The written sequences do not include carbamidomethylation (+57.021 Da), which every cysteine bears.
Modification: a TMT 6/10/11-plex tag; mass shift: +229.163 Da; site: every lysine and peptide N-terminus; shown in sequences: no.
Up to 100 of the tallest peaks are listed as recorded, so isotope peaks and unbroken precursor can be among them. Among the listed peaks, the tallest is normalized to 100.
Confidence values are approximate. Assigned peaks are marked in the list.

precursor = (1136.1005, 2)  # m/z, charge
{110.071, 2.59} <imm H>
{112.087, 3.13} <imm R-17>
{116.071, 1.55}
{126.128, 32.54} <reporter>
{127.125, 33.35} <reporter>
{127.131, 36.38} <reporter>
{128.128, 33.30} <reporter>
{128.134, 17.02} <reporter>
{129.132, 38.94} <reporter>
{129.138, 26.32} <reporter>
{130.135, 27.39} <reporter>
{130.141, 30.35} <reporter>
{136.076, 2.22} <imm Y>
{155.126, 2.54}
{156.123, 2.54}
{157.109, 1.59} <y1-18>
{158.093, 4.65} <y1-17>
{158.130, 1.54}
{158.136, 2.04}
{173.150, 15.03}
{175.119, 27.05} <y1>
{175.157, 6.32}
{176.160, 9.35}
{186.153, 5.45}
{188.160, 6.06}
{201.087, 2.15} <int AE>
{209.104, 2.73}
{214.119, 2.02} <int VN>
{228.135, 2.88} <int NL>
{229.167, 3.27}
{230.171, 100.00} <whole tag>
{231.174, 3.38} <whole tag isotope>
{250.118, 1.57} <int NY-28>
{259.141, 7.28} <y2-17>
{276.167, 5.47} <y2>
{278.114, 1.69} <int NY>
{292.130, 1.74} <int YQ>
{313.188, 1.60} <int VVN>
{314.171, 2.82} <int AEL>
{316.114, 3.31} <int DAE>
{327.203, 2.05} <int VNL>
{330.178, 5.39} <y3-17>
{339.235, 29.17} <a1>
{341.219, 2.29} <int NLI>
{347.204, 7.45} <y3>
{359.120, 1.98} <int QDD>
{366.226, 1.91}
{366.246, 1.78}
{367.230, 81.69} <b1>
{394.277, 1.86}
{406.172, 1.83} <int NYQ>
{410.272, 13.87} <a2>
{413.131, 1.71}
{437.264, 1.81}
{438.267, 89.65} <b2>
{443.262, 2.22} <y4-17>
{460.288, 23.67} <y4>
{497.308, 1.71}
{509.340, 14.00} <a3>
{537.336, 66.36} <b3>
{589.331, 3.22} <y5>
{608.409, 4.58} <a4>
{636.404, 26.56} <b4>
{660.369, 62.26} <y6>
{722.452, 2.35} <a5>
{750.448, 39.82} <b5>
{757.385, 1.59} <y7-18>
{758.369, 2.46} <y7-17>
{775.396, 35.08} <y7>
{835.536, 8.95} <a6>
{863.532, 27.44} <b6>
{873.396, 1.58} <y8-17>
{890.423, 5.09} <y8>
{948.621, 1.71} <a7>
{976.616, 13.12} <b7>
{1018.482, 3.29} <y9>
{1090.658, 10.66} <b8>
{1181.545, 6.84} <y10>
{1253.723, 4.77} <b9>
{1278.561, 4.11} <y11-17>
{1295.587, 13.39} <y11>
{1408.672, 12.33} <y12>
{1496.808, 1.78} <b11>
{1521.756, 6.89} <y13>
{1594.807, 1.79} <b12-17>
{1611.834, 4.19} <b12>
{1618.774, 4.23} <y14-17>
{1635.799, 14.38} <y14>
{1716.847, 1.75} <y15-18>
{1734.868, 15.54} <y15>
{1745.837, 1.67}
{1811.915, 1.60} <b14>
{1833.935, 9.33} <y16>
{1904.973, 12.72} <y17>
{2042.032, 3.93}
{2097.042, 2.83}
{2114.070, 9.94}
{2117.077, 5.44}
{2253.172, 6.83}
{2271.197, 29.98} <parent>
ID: HAVVNLINYQDDAELATR - very strong
PTMs: only the fixed ones; Molecular formula: C96[13C]4H160N27[15N]O32; Theoretical neutral mass: 2270.1858 Da; Precursor mass error: +0.3 ppm; Intensity explained: 92%; Bonds covered: 17 of 17; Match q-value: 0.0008; Order not shown by the fragments: none

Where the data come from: The biological source of the sample is Homo sapiens. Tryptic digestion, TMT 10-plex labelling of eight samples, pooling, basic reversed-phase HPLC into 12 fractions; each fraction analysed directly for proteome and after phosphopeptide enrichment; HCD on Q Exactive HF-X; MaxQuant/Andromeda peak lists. The proteins underwent trypsin digestion. For these measurements the instrument was Q Exactive HF-X. Processing: isotope clusters collapsed and converted to charge 1; other peaks left as measured.